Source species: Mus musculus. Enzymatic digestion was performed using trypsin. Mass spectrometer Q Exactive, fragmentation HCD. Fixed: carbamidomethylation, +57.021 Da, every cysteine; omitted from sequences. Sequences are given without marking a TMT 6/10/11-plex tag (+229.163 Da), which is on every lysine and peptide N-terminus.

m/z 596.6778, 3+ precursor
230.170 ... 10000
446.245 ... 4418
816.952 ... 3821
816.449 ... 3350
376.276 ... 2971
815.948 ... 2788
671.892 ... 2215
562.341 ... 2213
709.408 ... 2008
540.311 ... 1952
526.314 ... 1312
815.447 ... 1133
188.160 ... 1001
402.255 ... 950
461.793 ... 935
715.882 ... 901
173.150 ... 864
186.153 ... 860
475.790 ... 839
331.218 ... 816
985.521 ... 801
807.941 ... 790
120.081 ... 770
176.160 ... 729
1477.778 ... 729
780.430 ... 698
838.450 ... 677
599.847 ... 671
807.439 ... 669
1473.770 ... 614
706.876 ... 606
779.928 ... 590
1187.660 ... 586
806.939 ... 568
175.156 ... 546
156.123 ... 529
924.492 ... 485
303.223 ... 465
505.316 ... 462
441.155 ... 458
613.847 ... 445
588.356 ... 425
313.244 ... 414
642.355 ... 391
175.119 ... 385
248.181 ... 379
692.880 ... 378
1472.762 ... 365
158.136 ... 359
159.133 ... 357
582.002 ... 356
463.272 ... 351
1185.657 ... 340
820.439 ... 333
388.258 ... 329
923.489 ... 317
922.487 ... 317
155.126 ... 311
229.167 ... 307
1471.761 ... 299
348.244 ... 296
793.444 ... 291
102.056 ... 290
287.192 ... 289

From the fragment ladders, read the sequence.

Given a precursor m/z of 596.6778 and a charge of 3+, the neutral mass equals 1787.012 Da.

y series, C-terminal residue first, counted from water plus a proton (19.018):
y1 376.276: +357.258 = K(+229.16)
y2 505.316: +129.040 = E
y3 562.341: +57.025 = G
y4 709.408: +147.067 = F
y5 838.450: +129.042 = E
y6 985.521: +147.071 = F
Delta mass, final y ion to intact peptide (MH+): 802.50 = a gap of unknown composition

Stepping through the b ions from the N-terminus, beginning from a proton (1.007):
b1 331.218: +330.211 = T with the terminal +229.16
b2 446.245: +115.027 = D

The complement of y 985.521 lies 357.26 from b 446.245: K(+229.16)

TDKFEFGEK, calculated mass 1787.007 Da, is the peptide that was matched.

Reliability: near certain
Peak annotations:
- 376.276: y1
- 505.316: y2
- 562.341: y3
- 709.408: y4
- 838.450: y5
- 985.521: y6
- 671.892: y7(2+)
- 331.218: b1
- 446.245: b2
- 402.255: b3(2+)
- 475.790: b4(2+)
- 540.311: b5(2+)
- 613.847: b6(2+)
- 642.355: b7(2+)
- 706.876: b8(2+)
- 820.439: y5-18
- 303.223: a1
- 102.056: E immonium
- 120.081: F immonium
- 230.170: whole tag